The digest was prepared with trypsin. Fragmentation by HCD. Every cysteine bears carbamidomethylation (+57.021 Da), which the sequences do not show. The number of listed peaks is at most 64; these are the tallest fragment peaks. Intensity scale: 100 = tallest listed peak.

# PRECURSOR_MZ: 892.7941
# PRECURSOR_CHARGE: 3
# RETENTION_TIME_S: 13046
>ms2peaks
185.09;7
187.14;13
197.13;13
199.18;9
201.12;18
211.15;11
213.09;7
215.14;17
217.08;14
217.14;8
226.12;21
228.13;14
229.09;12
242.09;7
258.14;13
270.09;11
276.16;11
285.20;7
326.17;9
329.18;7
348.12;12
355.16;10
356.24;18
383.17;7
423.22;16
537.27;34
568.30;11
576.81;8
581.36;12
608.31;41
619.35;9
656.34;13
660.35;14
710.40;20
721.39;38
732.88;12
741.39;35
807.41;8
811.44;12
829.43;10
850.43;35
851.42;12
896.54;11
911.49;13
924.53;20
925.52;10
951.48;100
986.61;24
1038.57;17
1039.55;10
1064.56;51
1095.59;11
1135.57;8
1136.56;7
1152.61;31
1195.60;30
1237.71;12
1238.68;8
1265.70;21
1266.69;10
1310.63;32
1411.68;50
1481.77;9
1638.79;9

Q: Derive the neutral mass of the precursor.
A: Result 2675.360 Da; calc: (m/z − 1.00728) × 3.

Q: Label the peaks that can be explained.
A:
m/z 187.14: int(TL-CO)
m/z 197.13: int(TL-H2O)
m/z 215.14: int(TL)
m/z 217.08: int(TD)
m/z 226.12: int(PQ)
m/z 228.13: int(LN)
m/z 229.09: int(NGG)
m/z 258.14: y2-H2O
m/z 276.16: y2
m/z 285.20: b2
m/z 329.18: int(TLN)
m/z 348.12: int(TDM)
m/z 355.16: int(PQE)
m/z 356.24: b3
m/z 423.22: y3
m/z 537.27: y4
m/z 568.30: b11-NH3++
m/z 576.81: b11++
m/z 581.36: b5
m/z 608.31: y5
m/z 710.40: b6
m/z 721.39: y6
m/z 732.88: b14-NH3++
m/z 741.39: b14++
m/z 811.44: b7
m/z 850.43: y7
m/z 924.53: b8
m/z 951.48: y8
m/z 1038.57: b9
m/z 1064.56: y9
m/z 1095.59: b10
m/z 1152.61: b11
m/z 1195.60: y10
m/z 1237.71: a12
m/z 1265.70: b12
m/z 1310.63: y11
m/z 1411.68: y12
m/z 1481.77: b14

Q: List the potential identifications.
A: RKAPQETLNGGITDMLTELANFEK, 99%

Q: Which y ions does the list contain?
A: y2, y3, y4, y5, y6, y7, y8, y9, y10, y11 and y12.